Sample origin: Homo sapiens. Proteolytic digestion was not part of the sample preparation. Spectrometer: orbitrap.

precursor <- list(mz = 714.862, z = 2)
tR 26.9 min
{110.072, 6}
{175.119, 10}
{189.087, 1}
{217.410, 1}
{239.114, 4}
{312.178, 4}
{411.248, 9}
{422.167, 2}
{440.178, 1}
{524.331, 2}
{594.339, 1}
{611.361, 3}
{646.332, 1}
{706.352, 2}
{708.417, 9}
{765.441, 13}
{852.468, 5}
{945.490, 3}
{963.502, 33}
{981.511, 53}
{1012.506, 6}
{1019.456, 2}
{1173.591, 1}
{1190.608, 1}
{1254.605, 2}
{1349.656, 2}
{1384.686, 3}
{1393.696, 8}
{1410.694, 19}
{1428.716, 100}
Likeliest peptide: HTMEVTVYHRR
ID confidence: fairly high, 90%
Mods: none | Formula: C61H97N21O17S | Calculated mass: 1427.7092 Da | Explained intensity: 42% | Protein: Melanocyte protein PMEL (PMEL, P40967) | Stretches of unproven order: M3-R10
Annotation: imm H = 110.07, y1 = 175.12, b2 = 239.11, y10^2+ = 646.33, precursor-NH3^2+ = 706.35, y9-NH3 = 1173.59, y9 = 1190.61, b10 = 1254.61, precursor = 1428.72